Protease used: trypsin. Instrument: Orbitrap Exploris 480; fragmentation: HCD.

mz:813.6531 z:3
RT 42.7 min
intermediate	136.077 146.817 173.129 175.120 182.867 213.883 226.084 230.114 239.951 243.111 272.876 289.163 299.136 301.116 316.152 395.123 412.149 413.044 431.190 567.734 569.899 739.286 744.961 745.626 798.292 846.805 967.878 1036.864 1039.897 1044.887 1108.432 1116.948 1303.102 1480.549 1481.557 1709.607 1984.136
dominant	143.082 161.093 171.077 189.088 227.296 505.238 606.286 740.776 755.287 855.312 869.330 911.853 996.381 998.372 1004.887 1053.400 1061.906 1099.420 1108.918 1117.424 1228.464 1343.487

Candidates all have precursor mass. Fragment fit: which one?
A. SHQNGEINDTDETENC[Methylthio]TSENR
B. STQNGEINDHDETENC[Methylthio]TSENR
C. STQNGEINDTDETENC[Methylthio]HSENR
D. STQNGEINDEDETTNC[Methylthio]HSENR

The answer is B, STQNGEINDHDETENC[Methylthio]TSENR. Ion types: b and y; matched: 11 for A, 20 for B, 14 for C and 14 for D.

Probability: 99%
Assigned peaks: a2 161.093, b2-H2O 171.077, y1 175.120, b2 189.088, int TQ 230.114, int QN 243.111, y2 289.163, b3-H2O 299.136, int NGE 301.116, b4 431.190, y4 505.238, y5 606.286, y12^2+ 740.776, y6 755.287, y13^2+ 798.292, y14-NH3^2+ 846.805, y14^2+ 855.312, y7 869.330, y15^2+ 911.853, y17-NH3^2+ 996.381, y8 998.372, y17^2+ 1004.887, y18-NH3^2+ 1053.400, y18^2+ 1061.906, y9 1099.420, y19-NH3^2+ 1117.424, y10 1228.464, y11 1343.487, y12 1480.549, y12 isotope 1481.557, y14 1709.607